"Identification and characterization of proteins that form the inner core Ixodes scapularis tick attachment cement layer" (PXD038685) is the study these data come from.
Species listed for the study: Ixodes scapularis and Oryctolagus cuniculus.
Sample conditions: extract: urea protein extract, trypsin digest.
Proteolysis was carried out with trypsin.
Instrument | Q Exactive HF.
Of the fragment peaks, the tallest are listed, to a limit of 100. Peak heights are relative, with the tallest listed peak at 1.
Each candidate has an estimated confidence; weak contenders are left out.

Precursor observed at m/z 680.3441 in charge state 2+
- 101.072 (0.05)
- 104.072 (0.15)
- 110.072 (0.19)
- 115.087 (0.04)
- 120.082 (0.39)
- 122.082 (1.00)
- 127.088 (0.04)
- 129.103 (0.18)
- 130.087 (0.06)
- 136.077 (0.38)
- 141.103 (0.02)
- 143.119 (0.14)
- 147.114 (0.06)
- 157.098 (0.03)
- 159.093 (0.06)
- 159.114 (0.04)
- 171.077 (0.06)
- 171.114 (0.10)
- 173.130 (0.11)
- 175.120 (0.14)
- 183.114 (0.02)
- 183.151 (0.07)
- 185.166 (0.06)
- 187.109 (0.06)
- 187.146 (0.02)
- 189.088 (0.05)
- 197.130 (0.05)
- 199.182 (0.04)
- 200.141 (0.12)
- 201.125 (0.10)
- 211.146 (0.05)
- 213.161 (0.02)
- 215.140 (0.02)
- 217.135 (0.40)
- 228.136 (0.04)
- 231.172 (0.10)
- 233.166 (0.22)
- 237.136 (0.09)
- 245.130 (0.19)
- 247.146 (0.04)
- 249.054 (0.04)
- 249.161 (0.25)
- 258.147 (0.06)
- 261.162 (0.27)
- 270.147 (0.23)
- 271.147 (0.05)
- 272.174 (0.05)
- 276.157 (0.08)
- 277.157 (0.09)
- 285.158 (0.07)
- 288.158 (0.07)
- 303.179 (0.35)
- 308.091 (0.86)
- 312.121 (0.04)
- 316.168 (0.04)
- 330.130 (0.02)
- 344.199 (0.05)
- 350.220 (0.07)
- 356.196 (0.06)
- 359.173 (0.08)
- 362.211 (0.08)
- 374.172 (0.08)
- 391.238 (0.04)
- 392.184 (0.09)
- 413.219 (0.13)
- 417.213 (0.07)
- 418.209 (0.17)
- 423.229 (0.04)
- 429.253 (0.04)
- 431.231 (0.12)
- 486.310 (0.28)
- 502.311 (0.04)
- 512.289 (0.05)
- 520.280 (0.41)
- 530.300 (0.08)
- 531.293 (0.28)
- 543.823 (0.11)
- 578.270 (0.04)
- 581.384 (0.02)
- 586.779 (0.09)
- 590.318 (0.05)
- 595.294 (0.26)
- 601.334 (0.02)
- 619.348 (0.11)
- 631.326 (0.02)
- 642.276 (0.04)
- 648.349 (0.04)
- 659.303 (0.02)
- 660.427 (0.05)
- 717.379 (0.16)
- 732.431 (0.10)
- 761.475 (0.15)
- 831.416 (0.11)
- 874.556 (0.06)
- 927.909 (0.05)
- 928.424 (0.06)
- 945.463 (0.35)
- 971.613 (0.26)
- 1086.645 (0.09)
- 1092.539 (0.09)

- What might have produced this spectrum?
  VAPFNNWLDGAR
Reliability: 0.90
Other possibilities: none

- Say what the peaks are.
  m/z 120.082: imm(F)
m/z 143.119: a2
m/z 159.093: imm(W)
m/z 171.114: b2
m/z 175.120: y1
m/z 303.179: y3
m/z 316.168: int(APF)
m/z 359.173: int(PFN)
m/z 418.209: y4
m/z 531.293: y5
m/z 586.779: y10-NH3^2
m/z 595.294: y10^2
m/z 659.303: int(PFNNW)
m/z 717.379: y6
m/z 831.416: y7
m/z 928.424: y8-NH3
m/z 945.463: y8
m/z 1092.539: y9

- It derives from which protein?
  F-actin cross-linking protein (A0A4D5RZ81, Ixodes scapularis), residues 517 to 528.